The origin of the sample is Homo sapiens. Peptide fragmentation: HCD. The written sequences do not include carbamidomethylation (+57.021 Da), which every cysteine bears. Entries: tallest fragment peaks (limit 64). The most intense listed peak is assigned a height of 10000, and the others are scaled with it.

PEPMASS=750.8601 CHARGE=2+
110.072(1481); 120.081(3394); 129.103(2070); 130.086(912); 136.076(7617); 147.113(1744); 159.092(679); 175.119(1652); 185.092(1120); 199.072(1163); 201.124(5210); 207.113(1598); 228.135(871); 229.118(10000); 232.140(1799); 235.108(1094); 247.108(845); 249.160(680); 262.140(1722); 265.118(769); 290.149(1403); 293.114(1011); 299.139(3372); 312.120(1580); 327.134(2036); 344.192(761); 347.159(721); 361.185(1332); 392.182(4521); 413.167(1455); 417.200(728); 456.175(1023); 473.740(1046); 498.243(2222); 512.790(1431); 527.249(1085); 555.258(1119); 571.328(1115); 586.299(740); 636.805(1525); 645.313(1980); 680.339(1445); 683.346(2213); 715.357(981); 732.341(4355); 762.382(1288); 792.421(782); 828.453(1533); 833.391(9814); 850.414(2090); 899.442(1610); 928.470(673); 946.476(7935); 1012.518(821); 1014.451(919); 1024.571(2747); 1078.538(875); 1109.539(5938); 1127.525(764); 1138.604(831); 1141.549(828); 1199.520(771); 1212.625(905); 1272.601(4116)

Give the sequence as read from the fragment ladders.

With a charge of 2+, the precursor at m/z 750.8601 amounts to 1499.706 Da as a neutral molecule.

y ladder, starting at 19.018 for water plus a proton, read from the C-terminus:
y1 175.119: +156.101 = R
y2 232.140: +57.021 = G
y3 361.185: +129.045 = E
y4 498.243: +137.058 = H
y5 645.313: +147.070 = F
y6 732.341: +87.028 = S
y7 833.391: +101.050 = T
y8 946.476: +113.085 = L/I
y9 1109.539: +163.063 = Y
y10 1272.601: +163.062 = Y
How far from the last y ion to MH+? 228.11 = a gap that could be D + L/I, or E + V, or M + P

Beginning at a proton (1.007), read the b ions from the N-terminus:
b2 229.118: +228.111 = a gap that could be D + L/I, or E + V, or M + P
b3 392.182: +163.064 = Y

Result: [228.111]YYLTSFHEGR, incomplete where a mass is shown. Each L may be isoleucine.

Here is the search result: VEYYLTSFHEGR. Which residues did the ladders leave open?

VE accounts for the 228.111 gap (calc. 228.111).
The whole peptide comes to 1499.704 Da, against 1499.706 measured.

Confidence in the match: near certain, 99%
Interpreted peaks:
mz,ion
110.072,Imm-H
120.081,Imm-F
136.076,Imm-Y
175.119,y1
201.124,a2
207.113,int(SF-CO)
229.118,b2
232.140,y2
235.108,int(SF)
265.118,int(EY-CO)
293.114,int(EY)
299.139,int(YY-CO)
327.134,int(YY)
361.185,y3
392.182,b3
417.200,y7^2+
456.175,int(EYY)
473.740,y8^2+
498.243,y4
636.805,y10^2+
645.313,y5
732.341,y6
833.391,y7
928.470,y8-H2O
946.476,y8
1109.539,y9
1272.601,y10